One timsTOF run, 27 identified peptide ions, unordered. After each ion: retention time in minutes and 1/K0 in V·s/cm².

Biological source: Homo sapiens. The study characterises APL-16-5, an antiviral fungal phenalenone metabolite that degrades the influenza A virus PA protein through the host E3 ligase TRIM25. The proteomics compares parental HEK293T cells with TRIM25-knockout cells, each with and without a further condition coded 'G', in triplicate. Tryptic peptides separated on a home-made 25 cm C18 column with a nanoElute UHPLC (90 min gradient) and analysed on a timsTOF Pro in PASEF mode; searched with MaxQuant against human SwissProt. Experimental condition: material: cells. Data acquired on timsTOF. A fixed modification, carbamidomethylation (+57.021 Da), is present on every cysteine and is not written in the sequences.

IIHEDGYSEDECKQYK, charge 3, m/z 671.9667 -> 1/K0 0.929, RT 11.0 min
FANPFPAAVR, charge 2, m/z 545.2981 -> 1/K0 0.860, RT 47.8 min
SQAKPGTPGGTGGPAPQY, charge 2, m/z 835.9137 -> 1/K0 1.011, RT 17.5 min
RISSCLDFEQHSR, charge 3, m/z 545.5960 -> 1/K0 0.849, RT 19.6 min
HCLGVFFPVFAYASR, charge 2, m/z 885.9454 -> 1/K0 1.120, RT 79.0 min
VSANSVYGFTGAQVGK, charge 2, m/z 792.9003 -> 1/K0 1.038, RT 40.1 min
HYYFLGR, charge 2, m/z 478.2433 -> 1/K0 0.868, RT 30.3 min
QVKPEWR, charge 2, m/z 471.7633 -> 1/K0 0.863, RT 10.9 min
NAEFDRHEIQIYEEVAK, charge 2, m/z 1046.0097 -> 1/K0 1.205, RT 42.5 min
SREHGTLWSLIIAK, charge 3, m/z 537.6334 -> 1/K0 0.795, RT 55.2 min
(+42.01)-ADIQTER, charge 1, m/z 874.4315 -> 1/K0 1.217, RT 16.4 min
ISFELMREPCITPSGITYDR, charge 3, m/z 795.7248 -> 1/K0 0.939, RT 66.6 min
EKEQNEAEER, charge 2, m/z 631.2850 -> 1/K0 0.907, RT 3.8 min
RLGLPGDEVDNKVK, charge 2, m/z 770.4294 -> 1/K0 1.030, RT 21.8 min
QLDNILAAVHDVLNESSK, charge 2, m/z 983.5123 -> 1/K0 1.260, RT 81.6 min
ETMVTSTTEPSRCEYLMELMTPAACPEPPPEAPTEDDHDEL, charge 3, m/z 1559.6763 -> 1/K0 1.242, RT 75.0 min
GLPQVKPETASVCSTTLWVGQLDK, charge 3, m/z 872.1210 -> 1/K0 0.999, RT 62.2 min
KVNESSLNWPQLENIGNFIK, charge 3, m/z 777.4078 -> 1/K0 0.918, RT 76.4 min
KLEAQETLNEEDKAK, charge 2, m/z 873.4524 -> 1/K0 1.157, RT 10.5 min
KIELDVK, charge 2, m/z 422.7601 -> 1/K0 0.804, RT 18.0 min
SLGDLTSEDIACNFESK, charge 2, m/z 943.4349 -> 1/K0 1.129, RT 57.0 min
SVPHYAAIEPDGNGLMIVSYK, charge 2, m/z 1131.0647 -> 1/K0 1.256, RT 59.9 min
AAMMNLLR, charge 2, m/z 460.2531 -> 1/K0 0.825, RT 31.9 min
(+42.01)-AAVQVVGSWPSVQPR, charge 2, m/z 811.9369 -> 1/K0 1.114, RT 70.2 min
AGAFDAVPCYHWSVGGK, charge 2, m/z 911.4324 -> 1/K0 1.123, RT 51.6 min
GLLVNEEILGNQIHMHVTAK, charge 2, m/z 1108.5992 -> 1/K0 1.341, RT 55.8 min
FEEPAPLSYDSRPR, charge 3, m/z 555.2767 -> 1/K0 0.899, RT 33.8 min